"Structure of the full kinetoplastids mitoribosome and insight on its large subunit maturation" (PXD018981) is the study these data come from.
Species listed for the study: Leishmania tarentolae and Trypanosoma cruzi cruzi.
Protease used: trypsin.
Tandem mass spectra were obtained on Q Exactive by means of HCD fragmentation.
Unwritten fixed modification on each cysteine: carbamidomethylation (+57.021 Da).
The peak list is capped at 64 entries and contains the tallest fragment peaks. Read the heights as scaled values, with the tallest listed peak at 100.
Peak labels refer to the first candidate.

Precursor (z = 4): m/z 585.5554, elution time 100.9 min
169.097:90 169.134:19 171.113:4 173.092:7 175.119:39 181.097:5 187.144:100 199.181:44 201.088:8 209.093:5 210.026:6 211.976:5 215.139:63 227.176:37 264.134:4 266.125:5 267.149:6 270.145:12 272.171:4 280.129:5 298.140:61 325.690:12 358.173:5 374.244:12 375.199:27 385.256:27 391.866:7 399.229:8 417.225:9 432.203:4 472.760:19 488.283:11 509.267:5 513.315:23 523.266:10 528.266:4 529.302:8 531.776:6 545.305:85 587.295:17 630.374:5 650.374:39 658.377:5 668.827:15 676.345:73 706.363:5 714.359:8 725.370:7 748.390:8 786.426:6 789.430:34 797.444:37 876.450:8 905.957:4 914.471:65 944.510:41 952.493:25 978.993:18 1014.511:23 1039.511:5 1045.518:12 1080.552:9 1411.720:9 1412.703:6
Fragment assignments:
187.144 a2
169.097 int PA
545.305 y5
676.345 y6
914.471 y15++
215.139 b2
298.140 int PAE
175.119 y1
789.430 y7
375.199 y3
952.493 y8
1014.511 y17++
978.993 y16++
270.145 int TPA
488.283 y4
1411.720 y12
417.225 int PYR
1080.552 y9
714.359 int PAEPYR
748.390 int PYRPPH
201.088 int AE
173.092 int AE-CO
531.776 y9-H2O++
706.363 y12++
358.173 y3-NH3
280.129 int PAE-H2O
266.125 int HQ
171.113 int GL
905.957 y15-NH3++
Candidate: LTPAEPYRPPHQYLMGLAER [99%]
Chemical formula: C106H163N29O29S; Theoretical neutral mass: 2338.1892 Da; Error: +1.4 ppm; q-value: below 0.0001; From protein: Uncharacterized protein (LtaPh_0801200, A0A640KAH6); Position in protein: 230-249; Taxon: Leishmania tarentolae; Residues whose order the peaks leave open: L1-T2, P6-R8, P9-H11, A18-E19